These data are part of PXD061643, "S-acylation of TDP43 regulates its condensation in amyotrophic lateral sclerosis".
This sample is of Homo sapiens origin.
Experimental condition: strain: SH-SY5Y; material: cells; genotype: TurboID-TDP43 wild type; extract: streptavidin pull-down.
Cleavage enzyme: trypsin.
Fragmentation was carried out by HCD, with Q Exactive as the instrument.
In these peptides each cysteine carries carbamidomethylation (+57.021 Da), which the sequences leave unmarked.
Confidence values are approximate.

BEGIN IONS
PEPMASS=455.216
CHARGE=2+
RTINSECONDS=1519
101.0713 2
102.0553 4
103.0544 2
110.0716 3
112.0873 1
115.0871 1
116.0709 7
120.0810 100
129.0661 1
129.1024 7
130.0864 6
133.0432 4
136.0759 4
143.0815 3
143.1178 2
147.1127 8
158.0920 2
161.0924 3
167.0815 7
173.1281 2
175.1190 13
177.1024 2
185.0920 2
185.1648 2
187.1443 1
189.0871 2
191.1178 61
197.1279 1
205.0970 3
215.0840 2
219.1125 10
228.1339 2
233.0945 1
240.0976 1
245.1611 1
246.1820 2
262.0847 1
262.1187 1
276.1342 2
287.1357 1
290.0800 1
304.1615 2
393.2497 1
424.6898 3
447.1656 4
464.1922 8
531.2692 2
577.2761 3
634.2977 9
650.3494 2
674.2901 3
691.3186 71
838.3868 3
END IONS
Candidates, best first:
1) AFGGLCER | almost certain
Mods: only the fixed ones
Calculated mass: 908.4174 Da
Bonds covered: 7 of 7
Protein: DNA-dependent protein kinase catalytic subunit (PRKDC, P78527)
Position in protein: 1520-1527
Specificity: one end was not made by the enzyme
Residues whose order the peaks leave open: none
Annotated peaks: {"102.0553": "Imm-E", "112.0873": "Imm-R-NH3", "120.0810": "Imm-F", "133.0432": "Imm-C(cam)", "158.0920": "y1-NH3", "175.1190": "y1", "177.1024": "int FG-CO", "191.1178": "a2", "205.0970": "int FG", "219.1125": "b2", "228.1339": "int GGL", "262.0847": "int CE-CO", "262.1187": "int FGG", "276.1342": "b3", "287.1357": "y2-NH3", "290.0800": "int CE", "304.1615": "y2", "447.1656": "y3-NH3", "464.1922": "y3", "577.2761": "y4", "634.2977": "y5", "674.2901": "y6-NH3", "691.3186": "y6", "838.3868": "y7"}